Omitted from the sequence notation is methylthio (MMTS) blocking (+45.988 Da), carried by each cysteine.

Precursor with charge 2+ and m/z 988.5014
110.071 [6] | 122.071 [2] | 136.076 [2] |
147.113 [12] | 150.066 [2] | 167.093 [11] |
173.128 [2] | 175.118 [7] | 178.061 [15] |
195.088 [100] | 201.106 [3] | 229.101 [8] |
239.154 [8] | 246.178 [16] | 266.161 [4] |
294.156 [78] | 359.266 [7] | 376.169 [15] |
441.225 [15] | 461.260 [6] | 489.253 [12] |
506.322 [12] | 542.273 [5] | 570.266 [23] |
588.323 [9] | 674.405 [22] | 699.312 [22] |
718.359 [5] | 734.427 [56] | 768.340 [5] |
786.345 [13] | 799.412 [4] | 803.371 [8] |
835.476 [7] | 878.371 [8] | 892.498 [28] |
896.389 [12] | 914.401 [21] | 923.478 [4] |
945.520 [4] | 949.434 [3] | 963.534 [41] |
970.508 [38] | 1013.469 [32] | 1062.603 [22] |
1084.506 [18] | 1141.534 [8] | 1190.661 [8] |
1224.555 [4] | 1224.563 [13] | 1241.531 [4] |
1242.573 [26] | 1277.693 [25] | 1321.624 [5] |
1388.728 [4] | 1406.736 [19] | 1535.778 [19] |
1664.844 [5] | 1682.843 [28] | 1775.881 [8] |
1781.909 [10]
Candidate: GHVFEESQVAGTPMFIVK (prob. 0.99)
Modified residues: none
Chemical formula: C90H138N22O26S
Calculated monoisotopic mass: 1974.9873 Da
Matched intensity: 82%
Cleavages seen: 14 of 17
Precursor neutral mass: 1974.988 Da
Assignments: 110.071 = imm(H), 147.113 = y1, 167.093 = a2, 195.088 = b2, 201.106 = PM-CO internal, 229.101 = PM internal, 246.178 = y2, 266.161 = a3, 294.156 = b3, 359.266 = y3, 376.169 = PMF internal, 441.225 = b4, 489.253 = PMFI internal, 542.273 = a5, 570.266 = b5, 588.323 = PMFIV internal, 699.312 = b6, 734.427 = y6, 786.345 = b7, 835.476 = y7, 892.498 = y8, 896.389 = b8-H2O, 914.401 = b8, 945.520 = y9-H2O, 963.534 = y9, 1013.469 = b9, 1062.603 = y10, 1084.506 = b10, 1141.534 = b11, 1190.661 = y11, 1224.563 = b12-H2O, 1242.573 = b12, 1277.693 = y12, 1321.624 = b13-H2O, 1388.728 = y13-H2O, 1406.736 = y13, 1535.778 = y14, 1664.844 = y15-H2O, 1682.843 = y15, 1781.909 = y16

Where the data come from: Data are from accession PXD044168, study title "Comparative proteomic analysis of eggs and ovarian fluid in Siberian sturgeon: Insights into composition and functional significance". Origin (species): Acipenser baerii. enzyme=trypsin. Acquired on Orbitrap Exploris 480.